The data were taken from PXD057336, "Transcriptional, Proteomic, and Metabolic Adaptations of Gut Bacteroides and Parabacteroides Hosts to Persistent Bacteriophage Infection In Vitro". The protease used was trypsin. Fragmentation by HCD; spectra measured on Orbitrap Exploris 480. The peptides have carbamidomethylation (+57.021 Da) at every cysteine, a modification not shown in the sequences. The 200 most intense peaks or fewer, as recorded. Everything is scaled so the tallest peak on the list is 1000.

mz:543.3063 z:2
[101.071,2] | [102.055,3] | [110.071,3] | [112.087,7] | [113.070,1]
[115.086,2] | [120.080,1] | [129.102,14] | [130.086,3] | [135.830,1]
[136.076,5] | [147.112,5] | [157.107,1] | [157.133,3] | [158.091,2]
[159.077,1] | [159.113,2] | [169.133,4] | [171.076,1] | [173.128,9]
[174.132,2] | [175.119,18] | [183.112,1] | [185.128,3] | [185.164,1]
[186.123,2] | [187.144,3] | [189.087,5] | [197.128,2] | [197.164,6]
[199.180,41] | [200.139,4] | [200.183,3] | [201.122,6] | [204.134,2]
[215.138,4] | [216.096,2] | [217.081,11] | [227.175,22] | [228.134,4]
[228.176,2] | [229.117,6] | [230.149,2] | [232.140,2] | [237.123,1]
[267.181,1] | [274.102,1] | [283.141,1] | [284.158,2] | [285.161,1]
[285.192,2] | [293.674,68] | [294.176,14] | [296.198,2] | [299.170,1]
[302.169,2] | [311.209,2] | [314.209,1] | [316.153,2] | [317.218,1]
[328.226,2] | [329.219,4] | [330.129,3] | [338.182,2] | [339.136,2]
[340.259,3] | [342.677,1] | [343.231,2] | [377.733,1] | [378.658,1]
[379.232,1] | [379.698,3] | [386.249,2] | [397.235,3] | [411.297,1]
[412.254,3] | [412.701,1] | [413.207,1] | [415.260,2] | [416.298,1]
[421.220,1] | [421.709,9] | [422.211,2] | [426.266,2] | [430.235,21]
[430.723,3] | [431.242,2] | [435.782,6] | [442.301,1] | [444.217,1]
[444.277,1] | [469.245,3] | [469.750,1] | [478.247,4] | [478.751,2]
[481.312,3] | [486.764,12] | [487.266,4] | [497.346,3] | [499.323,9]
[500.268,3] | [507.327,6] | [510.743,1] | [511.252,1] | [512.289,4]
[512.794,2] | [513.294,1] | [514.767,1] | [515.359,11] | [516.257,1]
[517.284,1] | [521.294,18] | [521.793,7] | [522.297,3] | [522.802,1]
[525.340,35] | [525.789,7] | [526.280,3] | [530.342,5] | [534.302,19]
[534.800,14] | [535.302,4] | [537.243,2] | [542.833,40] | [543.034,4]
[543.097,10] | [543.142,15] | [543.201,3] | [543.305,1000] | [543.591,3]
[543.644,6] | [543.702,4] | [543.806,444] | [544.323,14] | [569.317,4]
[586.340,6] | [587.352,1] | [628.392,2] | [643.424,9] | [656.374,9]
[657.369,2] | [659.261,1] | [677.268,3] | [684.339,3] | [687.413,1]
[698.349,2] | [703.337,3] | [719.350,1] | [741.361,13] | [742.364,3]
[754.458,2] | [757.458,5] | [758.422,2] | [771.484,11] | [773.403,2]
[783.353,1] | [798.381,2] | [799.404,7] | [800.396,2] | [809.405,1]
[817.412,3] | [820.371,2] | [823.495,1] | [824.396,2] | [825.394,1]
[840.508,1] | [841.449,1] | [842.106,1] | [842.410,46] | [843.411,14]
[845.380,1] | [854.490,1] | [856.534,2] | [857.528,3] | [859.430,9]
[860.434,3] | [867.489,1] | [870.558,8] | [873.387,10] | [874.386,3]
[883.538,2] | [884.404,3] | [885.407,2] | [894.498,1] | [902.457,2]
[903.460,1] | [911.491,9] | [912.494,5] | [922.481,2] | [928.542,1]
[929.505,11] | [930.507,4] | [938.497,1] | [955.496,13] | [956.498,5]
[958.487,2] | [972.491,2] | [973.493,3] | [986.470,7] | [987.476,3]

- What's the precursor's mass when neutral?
  Neutral mass = 2 × (m/z − 1.00728) = 1084.598 Da.

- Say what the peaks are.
  y1 (175.12) | y2 (232.14) | y4 (430.24) | y5 (586.34) | y5^2 (293.67) | y7^2 (379.70) | y8 (859.43) | y9^2 (486.76) | b2 (227.18) | b3 (328.23) | b5 (500.27) | b6 (656.37) | b9 (911.49) | y1-18 (157.11) | y1-17 (158.09) | y5-17 (569.32) | y6-17 (684.34) | y6-17^2 (342.68) | y7-17 (741.36) | y8-17 (842.41) | y8-18^2 (421.22) | y8-17^2 (421.71) | y9-17 (955.50) | y9-17^2 (478.25) | a2 (199.18) | precursor-18^2 (534.30) | precursor^2 (543.31) | int TG (159.08) | int LT-28 (187.14) | int LT-18 (197.13) | int LT (215.14) | int TGD (274.10) | Imm-R-17 (112.09) | a2 isotope (200.18) | b2 isotope (228.18) | y5^2 isotope (294.18) | y8-17^2 isotope (422.21) | y4 isotope (431.24) | y9-17^2 isotope (478.75) | y9^2 isotope (487.27) | precursor-18^2 isotope (534.80) | precursor-18^2 2nd isotope (535.30) | y7-17 isotope (742.36) | y8-17 isotope (843.41) | y8 isotope (860.43) | b9 isotope (912.49) | y9-17 isotope (956.50)

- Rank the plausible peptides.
  - ILTGDRPTGR: very high, 99%

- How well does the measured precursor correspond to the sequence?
  The theoretical m/z is 543.3067, which gives an error of -0.8 ppm.

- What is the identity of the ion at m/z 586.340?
  For m/z 586.340, the assignment is y5: the last 5 residues (RPTGR), charge 1+.

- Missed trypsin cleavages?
  No missed cleavages.

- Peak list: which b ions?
  b2, b3, b5, b6 and b9.